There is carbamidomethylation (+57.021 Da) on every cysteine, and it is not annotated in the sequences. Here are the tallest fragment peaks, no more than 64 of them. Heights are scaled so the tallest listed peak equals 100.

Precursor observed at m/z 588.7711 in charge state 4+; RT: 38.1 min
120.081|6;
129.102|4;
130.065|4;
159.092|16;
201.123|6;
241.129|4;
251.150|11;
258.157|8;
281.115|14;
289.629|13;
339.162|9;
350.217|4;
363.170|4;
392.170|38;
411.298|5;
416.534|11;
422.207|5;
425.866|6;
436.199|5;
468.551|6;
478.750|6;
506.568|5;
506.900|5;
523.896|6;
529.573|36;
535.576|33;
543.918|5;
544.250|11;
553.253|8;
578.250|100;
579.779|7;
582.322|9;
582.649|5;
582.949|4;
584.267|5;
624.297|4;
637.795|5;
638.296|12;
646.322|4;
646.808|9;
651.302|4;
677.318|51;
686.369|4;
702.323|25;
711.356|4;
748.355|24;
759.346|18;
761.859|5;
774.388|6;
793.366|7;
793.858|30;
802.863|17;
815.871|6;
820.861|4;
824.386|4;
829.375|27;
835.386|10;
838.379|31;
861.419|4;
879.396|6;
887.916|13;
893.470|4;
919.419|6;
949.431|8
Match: IHVQAHWGCWQNSAVWGCR, probability 99%
Modified residues: only the fixed ones
Share of listed intensity explained: 70%
Bonds covered: 10 of 18
Measured neutral mass: 2351.055 Da
Order not shown by the fragments: I1-H2, Q4-H6, W7-W10, G17-R19
Fragment ions:
  159.09 Imm-W
  251.15 b2
  281.12 y4-NH3++
  289.63 y4++
  339.16 y5++
  350.22 b3
  392.17 y3
  425.87 b10+++
  468.55 b11+++
  506.57 b12+++
  506.90 b12+++ isotope
  535.58 b13+++
  578.25 y4
  584.27 prec-H2O++++
  638.30 b10++
  677.32 y5
  686.37 b6
  702.32 b11++
  748.36 y6
  759.35 b12++
  793.86 b13-H2O++
  802.86 b13++
  829.38 b14-H2O++
  835.39 y7
  838.38 b14++
  879.40 b15-NH3++
  887.92 b15++
  949.43 y8

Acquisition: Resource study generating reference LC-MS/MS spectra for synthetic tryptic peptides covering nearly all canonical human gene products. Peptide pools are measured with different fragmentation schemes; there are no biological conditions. Conditions of this sample: run type: standard. MS2 fragmentation method: HCD. Material: synthetic peptides.